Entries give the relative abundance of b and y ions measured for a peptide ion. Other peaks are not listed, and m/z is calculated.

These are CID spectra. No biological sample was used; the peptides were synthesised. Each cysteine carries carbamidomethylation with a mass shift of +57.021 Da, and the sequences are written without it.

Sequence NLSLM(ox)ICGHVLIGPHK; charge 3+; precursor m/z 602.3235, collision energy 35
191.116	1	y3^2
219.627	1	y4^2
228.134	5	b2
276.169	1	y5^2
284.172	1	y2
315.166	1	b3
381.224	1	y3
382.245	1	y7^2
428.250	1	b4
438.246	1	y4
450.774	1	y8^2
479.285	1	y9^2
521.744	1	b9^2
551.330	2	y5
559.300	5	y10^2
571.278	2	b10^2
575.286	3	b5
627.820	1	b11^2
664.414	1	y6
684.362	1	b12^2
688.370	1	b6
689.360	9	y12^2
712.873	2	b13^2
745.902	18	y13^2
761.399	1	b14^2
763.482	1	y7
789.418	100	y14^2
829.929	1	b15^2
845.960	1	y15^2
848.400	1	b7
900.541	1	y8
905.422	1	b8
957.563	1	y9
1117.594	1	y10
1141.549	1	b10
1230.678	1	y11
1254.633	1	b11
1367.717	1	b12

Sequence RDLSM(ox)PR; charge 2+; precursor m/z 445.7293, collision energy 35
175.119	13	y1
272.135	51	b2
272.172	51	y2
358.673	5	b6^2
367.679	25	y6^2
385.219	16	b3
419.207	10	y3
472.251	6	b4
619.287	100	b5
619.323	100	y5
716.340	15	b6
734.350	25	y6

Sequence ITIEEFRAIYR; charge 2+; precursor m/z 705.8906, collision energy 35
215.139	11	b2
328.223	2	b3
338.182	28	y2
413.240	92	y6^2
445.243	3	b7^2
451.266	20	y3
457.266	7	b4
477.761	65	y7^2
480.761	3	b8^2
522.303	70	y4
537.303	2	b9^2
542.283	17	y8^2
586.308	7	b5
598.825	45	y9^2
649.349	42	y10^2
678.405	22	y5
733.377	4	b6
825.473	25	y6
889.478	31	b7
954.516	6	y7
960.515	26	b8
1073.599	60	b9
1083.558	6	y8
1196.642	4	y9
1236.662	100	b10
1297.690	1	y10

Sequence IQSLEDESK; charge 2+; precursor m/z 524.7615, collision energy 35
234.145	3	y2
239.611	1	y4^2
242.150	21	b2
304.132	1	y5^2
329.182	3	b3
360.674	1	y6^2
363.187	2	y3
404.190	1	y7^2
442.266	1	b4
468.219	5	y8^2
478.214	3	y4
571.309	1	b5
607.257	6	y5
686.336	1	b6
720.341	8	y6
807.373	100	y7
815.378	2	b7
902.410	1	b8
935.432	3	y8

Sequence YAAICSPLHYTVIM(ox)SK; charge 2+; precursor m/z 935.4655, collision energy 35
306.145	16	b3
381.180	21	y3
419.229	11	b4
494.264	23	y4
507.247	1	b9^2
579.260	5	b5
593.333	10	y5
602.823	5	y10^2
639.303	4	b11^2
646.339	4	y11^2
666.292	7	b6
688.837	9	b12^2
694.380	35	y6
726.355	35	y12^2
745.379	3	b13^2
763.344	5	b7
782.897	59	y13^2
818.415	57	y14^2
853.934	13	y15^2
857.444	42	y7
862.413	8	b15^2
876.428	14	b8
994.503	32	y8
1013.487	33	b9
1107.587	7	y9
1176.551	36	b10
1204.639	100	y10
1277.598	24	b11
1291.672	76	y11
1376.667	50	b12
1451.702	84	y12
1489.751	80	b13
1564.786	9	y13
1635.823	3	y14
1636.786	27	b14
1723.818	4	b15

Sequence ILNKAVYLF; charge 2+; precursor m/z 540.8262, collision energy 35
166.086	25	y1
227.175	19	b2
235.160	1	b4^2
279.170	31	y2
320.213	1	b6^2
341.218	4	b3
370.721	1	y6^2
401.745	11	b7^2
442.234	55	y3
458.287	81	b8^2
469.313	8	b4
484.284	3	y8^2
540.350	1	b5
612.339	4	y5
639.419	100	b6
740.434	6	y6
802.482	68	b7
854.477	80	y7
915.566	99	b8
967.561	4	y8

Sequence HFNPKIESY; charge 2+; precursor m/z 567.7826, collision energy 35
182.081	18	y1
248.619	1	b4^2
269.113	32	y2
285.135	94	b2
320.171	1	y5^2
369.208	6	b6^2
398.156	7	y3
399.178	32	b3
433.730	44	b7^2
477.246	42	b8^2
496.230	5	b4
499.253	2	y8^2
511.240	6	y4
624.325	23	b5
639.335	14	y5
736.388	75	y6
737.409	37	b6
850.430	100	y7
866.452	34	b7
953.484	5	b8
997.499	45	y8

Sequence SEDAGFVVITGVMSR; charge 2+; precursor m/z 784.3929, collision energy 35
262.151	4	y2
332.109	4	b3
382.210	1	y7^2
393.191	19	y3
403.146	5	b4
460.167	4	b5
481.279	1	y9^2
492.260	15	y4
549.281	82	y5
554.813	2	y10^2
583.324	1	y11^2
607.236	19	b6
618.842	2	y12^2
650.329	61	y6
676.356	4	y13^2
706.304	37	b7
740.877	2	y14^2
763.413	85	y7
805.373	28	b8
862.482	100	y8
918.457	30	b9
961.550	76	y9
1019.504	46	b10
1076.526	9	b11
1108.618	17	y10
1165.640	24	y11
1175.594	21	b12
1236.677	5	y12
1306.635	11	b13
1351.704	4	y13
1393.667	5	b14

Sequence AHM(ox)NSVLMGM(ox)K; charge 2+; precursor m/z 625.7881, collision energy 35
209.103	38	b2
294.148	6	y2
298.151	1	y5^2
351.170	22	y3
356.139	16	b3
385.187	3	b7^2
391.201	1	y7^2
448.222	1	y8^2
470.182	9	b4
479.218	6	b9^2
482.210	28	y4
552.735	7	b10^2
557.214	10	b5
590.270	54	y10^2
595.294	45	y5
656.282	9	b6
694.363	10	y6
769.366	22	b7
781.395	10	y7
895.438	37	y8
900.407	21	b8
957.428	8	b9
1042.473	100	y9
1104.464	23	b10

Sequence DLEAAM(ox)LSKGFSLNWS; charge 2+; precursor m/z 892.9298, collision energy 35
292.129	9	y2
358.161	2	b3
406.172	25	y3
429.198	2	b4
488.244	1	b9^2
500.235	4	b5
513.256	1	y9^2
516.755	2	b10^2
519.256	9	y4
590.289	4	b11^2
606.288	35	y5
633.805	3	b12^2
643.316	1	y11^2
647.271	8	b6
678.834	1	y12^2
690.347	8	b13^2
714.353	3	y13^2
747.369	27	b14^2
753.357	5	y6
760.355	24	b7
778.874	4	y14^2
810.378	21	y7
835.416	1	y15^2
847.387	22	b8
938.473	12	y8
975.482	19	b9
1025.505	18	y9
1032.503	7	b10
1138.589	7	y10
1179.571	100	b11
1266.604	19	b12
1285.625	6	y11
1356.662	3	y12
1379.688	66	b13
1427.699	2	y13
1493.730	28	b14
1556.741	1	y14

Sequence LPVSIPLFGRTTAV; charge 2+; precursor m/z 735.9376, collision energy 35
211.144	1	b2
290.171	1	y3
310.213	4	b3
376.208	1	y7^2
391.219	1	y4
397.245	9	b4
432.751	1	y8^2
481.277	3	y9^2
510.329	19	b5
537.819	1	y10^2
547.320	2	y5
581.335	1	y11^2
591.356	1	b11^2
604.341	9	y6
607.381	1	b6
630.869	1	y12^2
641.880	4	b12^2
677.398	2	b13^2
679.396	5	y13^2
720.465	1	b7
751.410	6	y7
864.494	3	y8
867.534	1	b8
924.555	1	b9
961.547	100	y9
1074.631	6	y10
1080.656	1	b10
1161.663	13	y11
1181.704	1	b11
1260.731	4	y12
1282.752	1	b12
1353.789	1	b13
1357.784	1	y13